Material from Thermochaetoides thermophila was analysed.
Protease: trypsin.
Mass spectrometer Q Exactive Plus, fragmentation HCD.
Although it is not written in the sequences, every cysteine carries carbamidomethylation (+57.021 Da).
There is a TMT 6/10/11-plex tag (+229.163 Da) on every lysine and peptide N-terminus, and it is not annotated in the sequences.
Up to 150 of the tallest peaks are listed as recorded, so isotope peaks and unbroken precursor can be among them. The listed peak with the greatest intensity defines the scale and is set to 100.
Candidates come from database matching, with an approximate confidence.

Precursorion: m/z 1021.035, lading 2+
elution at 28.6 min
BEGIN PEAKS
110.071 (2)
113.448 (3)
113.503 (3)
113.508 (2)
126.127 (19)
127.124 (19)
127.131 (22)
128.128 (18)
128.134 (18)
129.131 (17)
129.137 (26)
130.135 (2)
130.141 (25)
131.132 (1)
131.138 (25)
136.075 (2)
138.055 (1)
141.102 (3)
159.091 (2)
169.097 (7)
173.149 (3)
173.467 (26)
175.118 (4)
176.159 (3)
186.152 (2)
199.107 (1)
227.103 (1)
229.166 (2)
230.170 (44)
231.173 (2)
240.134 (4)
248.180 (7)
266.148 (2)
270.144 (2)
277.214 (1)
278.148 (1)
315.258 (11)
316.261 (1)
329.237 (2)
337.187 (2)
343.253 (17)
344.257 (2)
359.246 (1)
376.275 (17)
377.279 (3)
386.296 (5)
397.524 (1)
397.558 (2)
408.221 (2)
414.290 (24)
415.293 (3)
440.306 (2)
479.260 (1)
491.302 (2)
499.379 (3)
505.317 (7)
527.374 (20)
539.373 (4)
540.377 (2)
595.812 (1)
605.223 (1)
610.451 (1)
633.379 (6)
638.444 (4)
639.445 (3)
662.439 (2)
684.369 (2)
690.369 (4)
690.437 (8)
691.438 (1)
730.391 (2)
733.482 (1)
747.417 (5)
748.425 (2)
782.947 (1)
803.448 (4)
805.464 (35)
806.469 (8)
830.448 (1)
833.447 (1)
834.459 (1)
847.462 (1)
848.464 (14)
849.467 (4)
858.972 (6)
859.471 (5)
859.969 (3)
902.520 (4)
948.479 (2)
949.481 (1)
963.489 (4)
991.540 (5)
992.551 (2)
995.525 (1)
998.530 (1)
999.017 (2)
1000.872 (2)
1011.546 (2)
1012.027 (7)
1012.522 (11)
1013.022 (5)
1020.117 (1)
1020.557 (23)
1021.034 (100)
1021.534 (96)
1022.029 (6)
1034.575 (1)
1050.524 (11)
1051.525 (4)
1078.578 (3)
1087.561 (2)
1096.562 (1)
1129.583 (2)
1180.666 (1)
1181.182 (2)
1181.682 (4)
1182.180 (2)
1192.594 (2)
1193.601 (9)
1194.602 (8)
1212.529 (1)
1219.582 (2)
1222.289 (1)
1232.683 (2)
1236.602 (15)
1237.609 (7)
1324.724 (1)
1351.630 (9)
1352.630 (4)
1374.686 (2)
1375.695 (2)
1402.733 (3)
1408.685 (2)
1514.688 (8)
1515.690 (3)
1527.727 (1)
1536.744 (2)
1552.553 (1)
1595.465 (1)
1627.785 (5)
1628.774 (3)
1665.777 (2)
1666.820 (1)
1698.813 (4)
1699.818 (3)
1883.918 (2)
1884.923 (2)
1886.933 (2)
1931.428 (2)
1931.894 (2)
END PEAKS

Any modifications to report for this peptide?
Nope.

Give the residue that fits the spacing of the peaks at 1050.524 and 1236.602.
Delta = 186.078; match: tryptophan (W) (residue mass 186.079).

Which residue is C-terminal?
It is lysine (K).

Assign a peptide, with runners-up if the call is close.
LALYDWSDTNQEK (99%)

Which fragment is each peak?
reporter ion 126.13; reporter ion 127.12; reporter ion 127.13; reporter ion 128.13; reporter ion 128.13; reporter ion 129.13; reporter ion 129.14; reporter ion 130.14; reporter ion 130.14; reporter ion 131.13; reporter ion 131.14; immonium Y 136.08; immonium W 159.09; tag ion 230.17; tag ion 13C 231.17; a1 315.26; a1 13C 316.26; b1 343.25; b1 13C 344.26; y1-NH3 359.25; y1 376.28; y1 13C 377.28; a2 386.30; b2 414.29; b2 13C 415.29; a3 499.38; y2 505.32; b3 527.37; y3 633.38; a4 662.44; b4 690.44; b4 13C 691.44; y4-NH3 730.39; y4 747.42; y4 13C 748.43; b5 805.46; b5 13C 806.47; y5-H2O 830.45; y5 848.46; y5 13C 849.47; y6 963.49; b6 991.54; b6 13C 992.55; p-H2O++ 1012.03; p-NH3++ 1012.52; p-NH3++ 13C 1013.02; p++ 1021.03; p++ 13C 1021.53; p++ 13C2 1022.03; y7 1050.52; y7 13C 1051.53; b7 1078.58; b8 1193.60; b8 13C 1194.60; y8-NH3 1219.58; y8 1236.60; y8 13C 1237.61; y9 1351.63; y9 13C 1352.63; b10 1408.69; y10 1514.69; y10 13C 1515.69; b11 1536.74; y11 1627.79; b12 1665.78; y12 1698.81; y12 13C 1699.82

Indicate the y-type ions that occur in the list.
y1, y2, y3, y4, y5, y6, y7, y8, y9, y10, y11 and y12.

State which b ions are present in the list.
b1, b2, b3, b4, b5, b6, b7, b8, b10, b11 and b12.